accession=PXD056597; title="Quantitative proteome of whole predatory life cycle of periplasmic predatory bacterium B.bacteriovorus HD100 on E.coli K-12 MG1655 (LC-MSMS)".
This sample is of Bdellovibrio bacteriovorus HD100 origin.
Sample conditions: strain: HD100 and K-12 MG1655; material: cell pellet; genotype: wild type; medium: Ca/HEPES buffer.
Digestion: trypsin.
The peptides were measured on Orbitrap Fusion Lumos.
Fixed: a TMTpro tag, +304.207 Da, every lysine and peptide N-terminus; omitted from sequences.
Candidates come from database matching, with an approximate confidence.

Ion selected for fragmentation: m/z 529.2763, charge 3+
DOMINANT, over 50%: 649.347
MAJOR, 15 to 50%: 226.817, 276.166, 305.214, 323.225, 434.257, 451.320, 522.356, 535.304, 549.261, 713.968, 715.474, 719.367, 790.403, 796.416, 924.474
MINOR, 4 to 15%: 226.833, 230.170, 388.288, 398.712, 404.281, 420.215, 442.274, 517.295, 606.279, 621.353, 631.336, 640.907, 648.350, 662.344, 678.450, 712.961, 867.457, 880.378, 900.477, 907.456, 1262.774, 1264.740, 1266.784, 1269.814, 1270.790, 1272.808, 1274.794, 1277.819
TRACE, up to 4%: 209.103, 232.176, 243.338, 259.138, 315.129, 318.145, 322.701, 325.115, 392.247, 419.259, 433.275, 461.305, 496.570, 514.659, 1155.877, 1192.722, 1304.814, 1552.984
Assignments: 276.166 [y2 +TR], 549.261 [y5 +GTD], 662.344 [y6 +I], 719.367 [y7 +G], 790.403 [y8 +A], 434.257 [b1 +E], 535.304 [b2 +T], 649.347 [b3 +N], 796.416 [b4 +F], 867.457 [b5 +A], 924.474 [b6 +G], 259.138 [y2-NH3], 517.295 [b2-H2O], 631.336 [b3-H2O], 621.353 [a3], 305.214 [tag ion]
Leading candidate: ETNFAGIGTDTR
Probability correct: 0.99
Modifications: only the fixed ones
Elemental formula: C61[13C]7H109N17[15N]2O24
Precursor mass error: +0.1 ppm
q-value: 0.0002
Protein's organism: Bdellovibrio bacteriovorus
Precursor neutral mass: 1584.807 Da
Order not shown by the fragments: G8-D10, T11-R12